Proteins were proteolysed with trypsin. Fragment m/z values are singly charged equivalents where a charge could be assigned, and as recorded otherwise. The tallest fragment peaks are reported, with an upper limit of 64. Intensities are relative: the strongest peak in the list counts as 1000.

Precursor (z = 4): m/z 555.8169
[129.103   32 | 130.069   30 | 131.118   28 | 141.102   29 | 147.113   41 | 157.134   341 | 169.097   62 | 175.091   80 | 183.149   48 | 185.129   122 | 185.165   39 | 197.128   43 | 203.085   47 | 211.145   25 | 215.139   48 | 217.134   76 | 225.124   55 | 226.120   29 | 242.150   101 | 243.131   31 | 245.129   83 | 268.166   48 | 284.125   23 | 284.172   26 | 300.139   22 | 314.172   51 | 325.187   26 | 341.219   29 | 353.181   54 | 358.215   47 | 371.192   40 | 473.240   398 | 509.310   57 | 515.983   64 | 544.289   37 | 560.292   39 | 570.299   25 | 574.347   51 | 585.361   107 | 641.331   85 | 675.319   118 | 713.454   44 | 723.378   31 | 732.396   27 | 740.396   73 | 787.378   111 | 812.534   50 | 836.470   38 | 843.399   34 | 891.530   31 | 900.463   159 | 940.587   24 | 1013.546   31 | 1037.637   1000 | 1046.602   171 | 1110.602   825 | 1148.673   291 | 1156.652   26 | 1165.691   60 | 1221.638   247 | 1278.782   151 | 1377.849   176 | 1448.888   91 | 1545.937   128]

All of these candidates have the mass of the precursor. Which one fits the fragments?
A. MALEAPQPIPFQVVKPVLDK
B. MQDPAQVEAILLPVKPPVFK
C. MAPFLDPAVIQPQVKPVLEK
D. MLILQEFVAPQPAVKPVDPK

The answer is C.

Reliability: confident, 99%
Annotation:
1037.637  y9+
473.240  int PFLD
1148.673  y10-NH3+
1377.849  y12+
1278.782  y11+
1545.937  y14+
675.319  b6+
585.361  y5+
242.150  int IQ
1448.888  y13+
641.331  int PFLDPA
245.129  int PF
175.091  a2+
217.134  int PF-CO
515.983  y14+++
169.097  int AP
1165.691  y10+
509.310  int PAVIQ
574.347  y10-H2O++
268.166  int PAV
203.085  b2+
358.215  int PFL
713.454  y6+
197.128  int PV
147.113  y1+
560.292  b5+
843.399  b8+
129.103  y1-H2O+
130.069  y2-NH3++
341.219  int VIQ
226.120  int QP
141.102  int AP-CO
325.187  int PQV
940.587  y8+
284.125  int DPA
300.139  b3+